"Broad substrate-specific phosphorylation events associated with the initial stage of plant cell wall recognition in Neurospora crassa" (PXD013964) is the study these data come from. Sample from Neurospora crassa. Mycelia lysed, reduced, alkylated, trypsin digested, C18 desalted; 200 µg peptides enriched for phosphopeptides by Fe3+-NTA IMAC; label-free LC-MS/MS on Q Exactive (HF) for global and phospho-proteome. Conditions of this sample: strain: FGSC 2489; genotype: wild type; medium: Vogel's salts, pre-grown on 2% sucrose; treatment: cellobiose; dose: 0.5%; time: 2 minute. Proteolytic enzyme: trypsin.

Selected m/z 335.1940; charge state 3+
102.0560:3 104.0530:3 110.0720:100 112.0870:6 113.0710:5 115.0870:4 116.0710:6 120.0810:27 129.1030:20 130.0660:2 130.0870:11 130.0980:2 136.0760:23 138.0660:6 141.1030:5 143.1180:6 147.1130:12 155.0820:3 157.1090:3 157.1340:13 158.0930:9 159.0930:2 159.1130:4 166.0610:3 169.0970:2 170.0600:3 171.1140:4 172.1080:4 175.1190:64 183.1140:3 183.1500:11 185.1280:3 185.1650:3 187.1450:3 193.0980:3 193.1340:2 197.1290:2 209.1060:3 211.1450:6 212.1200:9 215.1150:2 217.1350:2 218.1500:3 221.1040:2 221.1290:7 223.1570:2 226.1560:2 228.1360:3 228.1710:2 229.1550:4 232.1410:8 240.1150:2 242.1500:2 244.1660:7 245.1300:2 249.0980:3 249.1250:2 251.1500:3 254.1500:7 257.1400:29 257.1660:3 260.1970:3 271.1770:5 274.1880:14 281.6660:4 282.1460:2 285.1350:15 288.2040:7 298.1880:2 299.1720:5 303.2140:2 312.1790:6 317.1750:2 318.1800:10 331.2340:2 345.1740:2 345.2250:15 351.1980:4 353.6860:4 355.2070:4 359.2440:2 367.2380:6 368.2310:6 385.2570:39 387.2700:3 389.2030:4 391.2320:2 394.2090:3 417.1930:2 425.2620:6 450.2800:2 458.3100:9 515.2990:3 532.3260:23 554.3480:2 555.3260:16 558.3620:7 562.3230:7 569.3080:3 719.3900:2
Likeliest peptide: KKQFEPAR
Estimated probability: 40%
Neutral mass: 1002.560 Da
Matched peaks: y1 (175.1190); y3 2+ (172.1080); b2 2+ (129.1030); b3 (385.2570); b3 2+ (193.1340); b4 (532.3260); y1-H2O (157.1090); y1-NH3 (158.0930); b3-NH3 (368.2310); b4-NH3 (515.2990); immonium E (102.0560); immonium R-NH3 (112.0870); immonium F (120.0810)